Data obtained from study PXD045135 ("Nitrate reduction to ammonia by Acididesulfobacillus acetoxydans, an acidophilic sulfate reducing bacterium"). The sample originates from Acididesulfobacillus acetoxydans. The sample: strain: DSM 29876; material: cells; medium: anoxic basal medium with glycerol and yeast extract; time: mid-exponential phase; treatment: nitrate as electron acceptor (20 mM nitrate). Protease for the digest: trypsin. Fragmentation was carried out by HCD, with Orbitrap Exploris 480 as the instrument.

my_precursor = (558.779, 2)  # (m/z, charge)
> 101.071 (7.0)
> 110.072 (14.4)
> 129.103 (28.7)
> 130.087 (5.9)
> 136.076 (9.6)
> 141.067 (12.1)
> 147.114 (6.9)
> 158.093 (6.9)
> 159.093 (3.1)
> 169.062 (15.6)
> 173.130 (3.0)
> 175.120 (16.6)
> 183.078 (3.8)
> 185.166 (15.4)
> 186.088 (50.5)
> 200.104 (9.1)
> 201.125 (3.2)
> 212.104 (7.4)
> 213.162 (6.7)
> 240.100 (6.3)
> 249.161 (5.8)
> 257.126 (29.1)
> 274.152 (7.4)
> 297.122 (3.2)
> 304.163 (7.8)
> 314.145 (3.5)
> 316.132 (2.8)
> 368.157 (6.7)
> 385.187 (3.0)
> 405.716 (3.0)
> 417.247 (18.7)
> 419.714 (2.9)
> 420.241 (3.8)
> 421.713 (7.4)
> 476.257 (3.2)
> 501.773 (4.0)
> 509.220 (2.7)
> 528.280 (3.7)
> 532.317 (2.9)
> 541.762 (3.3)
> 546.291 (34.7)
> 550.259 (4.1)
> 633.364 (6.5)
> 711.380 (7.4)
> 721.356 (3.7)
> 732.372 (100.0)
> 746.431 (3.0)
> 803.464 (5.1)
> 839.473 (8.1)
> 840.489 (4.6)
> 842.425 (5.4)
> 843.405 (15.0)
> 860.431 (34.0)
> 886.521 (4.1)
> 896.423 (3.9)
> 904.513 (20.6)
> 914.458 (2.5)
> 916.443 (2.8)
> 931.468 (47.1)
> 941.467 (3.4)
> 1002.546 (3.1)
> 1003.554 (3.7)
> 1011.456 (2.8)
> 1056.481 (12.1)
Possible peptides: {"ANAQWELER": "99%"}
Mods: none
Elemental formula: C48H73N15O16
Calculated monoisotopic mass: 1115.5360 Da
Bonds covered: 7 of 8
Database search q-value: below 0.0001
Protein's organism: Acididesulfobacillus acetoxydans
Peak identities: 101.071 [imm(Q)], 158.093 [a2], 159.093 [imm(W)], 169.062 [b2-NH3], 175.120 [y1], 186.088 [b2], 200.104 [AQ internal], 240.100 [b3-NH3], 257.126 [b3], 304.163 [y2], 314.145 [NAQ internal], 316.132 [WE internal], 368.157 [b4-NH3], 385.187 [b4], 417.247 [y3], 421.713 [y6-H2O(2+)], 528.280 [y4-H2O], 546.291 [y4], 550.259 [prec-NH3(2+)], 732.372 [y5], 842.425 [y6-H2O], 843.405 [y6-NH3], 860.431 [y6], 931.468 [y7]